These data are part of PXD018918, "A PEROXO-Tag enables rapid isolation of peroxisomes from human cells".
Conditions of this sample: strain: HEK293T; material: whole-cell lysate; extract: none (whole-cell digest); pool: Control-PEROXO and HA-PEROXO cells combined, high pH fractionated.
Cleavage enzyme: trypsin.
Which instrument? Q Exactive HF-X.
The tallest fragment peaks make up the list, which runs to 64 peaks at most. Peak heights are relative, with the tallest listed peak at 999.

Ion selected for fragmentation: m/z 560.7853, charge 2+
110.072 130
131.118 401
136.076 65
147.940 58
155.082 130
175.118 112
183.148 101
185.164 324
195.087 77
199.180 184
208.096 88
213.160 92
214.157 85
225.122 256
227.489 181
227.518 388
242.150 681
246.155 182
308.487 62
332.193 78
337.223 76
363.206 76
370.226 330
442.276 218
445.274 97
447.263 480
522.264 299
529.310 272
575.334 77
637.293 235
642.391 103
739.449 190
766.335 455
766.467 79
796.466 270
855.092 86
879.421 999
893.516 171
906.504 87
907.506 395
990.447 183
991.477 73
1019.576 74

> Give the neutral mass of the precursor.
1119.556 Da, the result of (m/z minus 1.00728) times 2.

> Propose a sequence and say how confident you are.
LQIEDFEAR - high, 99%

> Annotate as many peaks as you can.
y1+ (175.118), a2+ (214.157), b2-NH3+ (225.122), b2+ (242.150), y2+ (246.155), b3-H2O+ (337.223), y4+ (522.264), y5+ (637.293), y6+ (766.335), y7+ (879.421), y8-NH3+ (990.447)